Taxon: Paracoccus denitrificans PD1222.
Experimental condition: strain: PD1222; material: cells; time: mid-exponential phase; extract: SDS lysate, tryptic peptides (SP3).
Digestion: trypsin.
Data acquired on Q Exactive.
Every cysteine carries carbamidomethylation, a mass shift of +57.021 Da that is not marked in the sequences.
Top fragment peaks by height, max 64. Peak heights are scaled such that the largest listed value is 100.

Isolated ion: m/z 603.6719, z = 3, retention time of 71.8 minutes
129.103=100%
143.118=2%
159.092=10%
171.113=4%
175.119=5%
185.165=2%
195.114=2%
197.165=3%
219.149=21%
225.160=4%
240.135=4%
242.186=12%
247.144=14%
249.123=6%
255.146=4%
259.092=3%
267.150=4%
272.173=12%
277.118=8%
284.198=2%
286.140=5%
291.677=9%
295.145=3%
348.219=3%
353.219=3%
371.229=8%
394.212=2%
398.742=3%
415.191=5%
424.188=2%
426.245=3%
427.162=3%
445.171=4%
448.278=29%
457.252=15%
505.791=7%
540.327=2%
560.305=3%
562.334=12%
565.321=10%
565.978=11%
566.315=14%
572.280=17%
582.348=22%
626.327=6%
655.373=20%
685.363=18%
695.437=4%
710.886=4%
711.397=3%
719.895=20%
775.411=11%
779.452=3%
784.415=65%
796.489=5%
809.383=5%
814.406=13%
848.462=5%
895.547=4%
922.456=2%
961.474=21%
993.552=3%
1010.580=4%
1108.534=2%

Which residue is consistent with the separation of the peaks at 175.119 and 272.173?
The residue mass of proline (P) is 97.053, which matches the gap of 97.054.

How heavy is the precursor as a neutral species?
1807.994 Da, obtained as 3 × (m/z − 1.00728).

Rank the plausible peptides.
LKEEWLDVTLPGRPR
Posterior probability: 0.99

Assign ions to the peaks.
immonium W 159.092, y1 175.119, b2-NH3 225.160, b2 242.186, y2-NH3 255.146, int. EE 259.092, y2 272.173, y5(2+) 291.677, y6(2+) 348.219, b3-H2O 353.219, b3 371.229, y7(2+) 398.742, int. EEW-H2O 427.162, int. EEW 445.171, y8(2+) 448.278, y9(2+) 505.791, y10(2+) 562.334, y5-NH3 565.321, y14(3+) 565.978, y14(3+) isotope 566.315, y5 582.348, y11(2+) 655.373, y6 695.437, y12-H2O(2+) 710.886, y12(2+) 719.895, y13-H2O(2+) 775.411, y7-NH3 779.452, y13(2+) 784.415, y14(2+) 848.462, y8 895.547, y9-NH3 993.552, y9 1010.580